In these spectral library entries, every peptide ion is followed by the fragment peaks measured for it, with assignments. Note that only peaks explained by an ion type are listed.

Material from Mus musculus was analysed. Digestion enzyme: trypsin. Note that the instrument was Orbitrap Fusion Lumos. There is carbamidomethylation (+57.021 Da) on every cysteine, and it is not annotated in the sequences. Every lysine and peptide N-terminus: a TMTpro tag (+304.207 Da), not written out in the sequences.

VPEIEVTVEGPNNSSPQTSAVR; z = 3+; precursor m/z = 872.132
```text
102.056 | 2420 (immonium E)
175.120 | 3385 (y1)
183.114 | 1059 (int. VT-H2O)
201.123 | 1071 (int. VT)
212.104 | 1237 (int. PN)
305.217 | 2707 (whole tag)
404.286 | 10000 (b1)
469.236 | 1061 (int. PEIE)
533.306 | 1111 (y5)
630.384 | 6363 (b3)
743.473 | 5864 (b4)
758.425 | 4397 (y7)
845.447 | 2030 (y8)
932.477 | 2778 (y9)
971.592 | 1155 (b6)
1046.516 | 1221 (y10)
1257.626 | 2468 (y12)
1314.658 | 3195 (y13)
1443.692 | 2131 (y14)
```
Conf.: high